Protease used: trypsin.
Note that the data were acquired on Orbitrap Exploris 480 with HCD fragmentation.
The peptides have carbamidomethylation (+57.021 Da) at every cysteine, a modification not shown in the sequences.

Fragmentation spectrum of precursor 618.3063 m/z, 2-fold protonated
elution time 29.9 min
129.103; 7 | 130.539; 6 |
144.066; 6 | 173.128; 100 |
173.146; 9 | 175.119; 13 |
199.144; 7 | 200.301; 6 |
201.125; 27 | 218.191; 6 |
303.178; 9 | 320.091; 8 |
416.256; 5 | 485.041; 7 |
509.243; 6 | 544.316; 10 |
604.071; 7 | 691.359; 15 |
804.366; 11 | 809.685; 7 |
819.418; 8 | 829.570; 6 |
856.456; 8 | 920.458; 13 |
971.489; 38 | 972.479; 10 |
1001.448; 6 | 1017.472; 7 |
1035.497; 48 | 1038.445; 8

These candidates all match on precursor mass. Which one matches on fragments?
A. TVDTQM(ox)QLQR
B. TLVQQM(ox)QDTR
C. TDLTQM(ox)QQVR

Choice A (TVDTQM(ox)QLQR). Count the b and y ions that match: 9 for A, 1 for B and 1 for C.

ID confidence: 0.99
Identified fragments:
173.128,a2
1035.497,y8
971.489,y8-CH4SO
201.125,b2
691.359,y5
175.119,y1
920.458,y7
544.316,y4
303.178,y2
819.418,y6
1017.472,y8-H2O
509.243,y8-H2O++
416.256,y3